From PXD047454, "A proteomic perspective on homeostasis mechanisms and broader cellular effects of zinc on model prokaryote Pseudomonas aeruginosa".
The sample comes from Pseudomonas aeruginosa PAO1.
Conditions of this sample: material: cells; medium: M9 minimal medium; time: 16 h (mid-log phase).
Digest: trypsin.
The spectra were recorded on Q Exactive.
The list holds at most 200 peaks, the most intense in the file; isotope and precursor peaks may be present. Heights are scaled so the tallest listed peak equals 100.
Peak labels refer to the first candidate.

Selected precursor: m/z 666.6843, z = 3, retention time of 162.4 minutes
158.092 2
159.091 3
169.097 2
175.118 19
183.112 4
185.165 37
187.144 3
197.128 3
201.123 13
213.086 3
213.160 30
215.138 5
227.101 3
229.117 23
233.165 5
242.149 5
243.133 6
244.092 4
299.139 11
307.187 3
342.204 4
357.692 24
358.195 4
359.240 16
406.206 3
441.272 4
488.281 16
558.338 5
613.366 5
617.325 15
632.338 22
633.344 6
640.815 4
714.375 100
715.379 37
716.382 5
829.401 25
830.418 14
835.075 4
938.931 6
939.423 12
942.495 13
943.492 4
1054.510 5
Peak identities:
y6: 714.375
y6 isotope: 715.379
a2: 185.165
b2: 213.160
y7: 829.401
y6++: 357.692
internal-LD: 229.117
y1: 175.118
y4: 488.281
y3: 359.240
y5: 617.325
internal-LD-CO: 201.123
y8: 942.495
internal-LE: 243.133
y6 2nd isotope: 716.382
internal-TL: 215.138
y6++ isotope: 358.195
y8 isotope: 943.492
b4: 441.272
internal-LDL: 342.204
internal-TL-CO: 187.144
internal-PE: 227.101
internal-DP: 213.086
internal-TL-H2O: 197.128
y1-NH3: 158.092
Interpretation: LVLDLETNGTLDPEEAIR (almost certain, 99%)
PTMs: none
Formula: C86H144N22O32
Calculated mass: 1997.0317 Da
Explained intensity: 77%
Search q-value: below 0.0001
Protein match: DNA-directed RNA polymerase subunit alpha (rpoA, O52760)
Taxon: Pseudomonas aeruginosa
Observed mass: 1997.031 Da
Order taken from the database: L1-V2, L3-D4, L5-T10, A16-I17